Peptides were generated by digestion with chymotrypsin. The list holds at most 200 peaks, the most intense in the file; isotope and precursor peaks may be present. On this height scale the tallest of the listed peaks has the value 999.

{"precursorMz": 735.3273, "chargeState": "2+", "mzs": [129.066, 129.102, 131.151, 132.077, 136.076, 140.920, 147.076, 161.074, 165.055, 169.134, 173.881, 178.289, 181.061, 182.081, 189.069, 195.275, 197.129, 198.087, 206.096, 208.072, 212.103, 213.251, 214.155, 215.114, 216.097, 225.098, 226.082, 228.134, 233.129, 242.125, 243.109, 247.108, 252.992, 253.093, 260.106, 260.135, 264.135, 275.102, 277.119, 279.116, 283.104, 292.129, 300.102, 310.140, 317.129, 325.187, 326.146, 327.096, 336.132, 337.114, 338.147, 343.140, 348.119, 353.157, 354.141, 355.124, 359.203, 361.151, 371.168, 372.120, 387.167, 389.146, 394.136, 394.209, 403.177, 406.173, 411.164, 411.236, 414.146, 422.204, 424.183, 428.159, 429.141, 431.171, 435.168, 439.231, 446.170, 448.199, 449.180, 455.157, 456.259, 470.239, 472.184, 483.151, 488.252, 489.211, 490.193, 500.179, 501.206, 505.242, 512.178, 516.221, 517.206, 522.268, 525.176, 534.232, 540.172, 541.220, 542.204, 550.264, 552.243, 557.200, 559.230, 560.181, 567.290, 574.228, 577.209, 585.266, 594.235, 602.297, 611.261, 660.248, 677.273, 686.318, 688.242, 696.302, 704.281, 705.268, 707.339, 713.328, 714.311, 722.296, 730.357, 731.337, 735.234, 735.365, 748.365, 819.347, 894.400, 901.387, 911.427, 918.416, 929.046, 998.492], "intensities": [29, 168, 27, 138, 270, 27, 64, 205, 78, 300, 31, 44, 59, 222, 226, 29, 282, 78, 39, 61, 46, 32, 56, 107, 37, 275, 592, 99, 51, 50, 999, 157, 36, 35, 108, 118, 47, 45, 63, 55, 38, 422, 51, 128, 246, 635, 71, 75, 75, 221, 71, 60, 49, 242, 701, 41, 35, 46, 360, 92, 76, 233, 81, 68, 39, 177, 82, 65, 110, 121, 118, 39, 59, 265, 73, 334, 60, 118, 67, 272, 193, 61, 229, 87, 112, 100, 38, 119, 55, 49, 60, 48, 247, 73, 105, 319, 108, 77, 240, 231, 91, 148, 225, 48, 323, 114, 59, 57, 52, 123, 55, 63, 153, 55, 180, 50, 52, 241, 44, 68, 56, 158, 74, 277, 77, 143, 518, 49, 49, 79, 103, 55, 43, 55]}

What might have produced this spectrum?
1. GMQNQYPVQNQY, firm

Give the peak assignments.
y1 182.081 | y2 310.140 | y3 424.183 | y4 552.243 | y6 748.365 | y7 911.427 | b2 189.069 | b3 317.129 | b4 431.171 | b5 559.230 | b6 722.296 | b7 819.347 | b8 918.416 | y2-H2O 292.129 | y3-H2O 406.173 | y4-H2O 534.232 | y6-NH3 731.337 | y7-NH3 894.400 | b3-NH3 300.102 | b4-NH3 414.146 | b5-H2O 541.220 | b5-NH3 542.204 | b6-H2O 704.281 | b6-NH3 705.268 | b8-NH3 901.387 | a2 161.074 | a4 403.177 | internal-PVQ 325.187 | internal-QNQ 371.168 | internal-PVQN 439.231 | internal-VQNQ 470.239 | internal-QYPV 488.252 | internal-PVQNQ 567.290 | immonium Y 136.076

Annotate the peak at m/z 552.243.
m/z 552.243 is identified as y4, representing the last 4 residues (QNQY), charge 1+.

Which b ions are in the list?
b2, b3, b4, b5, b6, b7 and b8.